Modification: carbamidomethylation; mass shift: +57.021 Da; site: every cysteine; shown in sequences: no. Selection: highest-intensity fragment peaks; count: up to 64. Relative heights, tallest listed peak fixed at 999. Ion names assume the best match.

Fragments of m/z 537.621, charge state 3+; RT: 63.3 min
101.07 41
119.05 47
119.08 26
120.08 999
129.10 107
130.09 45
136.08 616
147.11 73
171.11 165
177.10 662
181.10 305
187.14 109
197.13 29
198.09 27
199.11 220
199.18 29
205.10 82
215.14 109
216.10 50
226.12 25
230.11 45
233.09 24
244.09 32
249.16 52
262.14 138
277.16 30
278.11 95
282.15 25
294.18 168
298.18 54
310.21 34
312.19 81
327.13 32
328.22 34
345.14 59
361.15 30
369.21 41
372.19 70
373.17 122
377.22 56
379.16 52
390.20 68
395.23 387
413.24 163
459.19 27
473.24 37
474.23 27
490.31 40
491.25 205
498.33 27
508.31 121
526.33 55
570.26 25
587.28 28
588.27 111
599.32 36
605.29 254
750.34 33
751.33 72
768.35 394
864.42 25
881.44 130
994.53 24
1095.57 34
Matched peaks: 147.11 y1; 262.14 y2; 390.20 y3; 491.25 y4; 605.29 y5; 768.35 y6; 881.44 y7; 994.53 y8; 1095.57 y9; 205.10 b2; 129.10 y1-H2O; 130.09 y1-NH3; 372.19 y3-H2O; 373.17 y3-NH3; 473.24 y4-H2O; 587.28 y5-H2O; 588.27 y5-NH3; 750.34 y6-H2O; 751.33 y6-NH3; 599.32 b6-H2O; 177.10 a2; 171.11 PT-CO internal; 181.10 PT-H2O internal; 187.14 TL-CO internal; 197.13 TL-H2O internal; 198.09 NT-H2O internal; 199.11 PT internal; 215.14 TL internal; 216.10 NT internal; 230.11 TQ internal; 244.09 QD internal; 249.16 IY-CO internal; 277.16 IY internal; 278.11 YN internal; 294.18 PTL-H2O internal; 310.21 LTI-H2O internal; 312.19 PTL internal; 327.13 TQD-H2O internal; 328.22 LTI internal; 345.14 TQD internal; 361.15 YNT-H2O internal; 379.16 YNT internal; 413.24 PTLT internal; 459.19 NTQD internal; 526.33 PTLTI internal; 101.07 immonium Q; 120.08 immonium F; 136.08 immonium Y
Suggested sequence: GFPTLTIIYNTQDK
Certainty: high
Calculated mass: 1609.8352 Da

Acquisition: Sample conditions: material: cell pellet. Proteolysis: trypsin. Spectra were acquired on Q Exactive.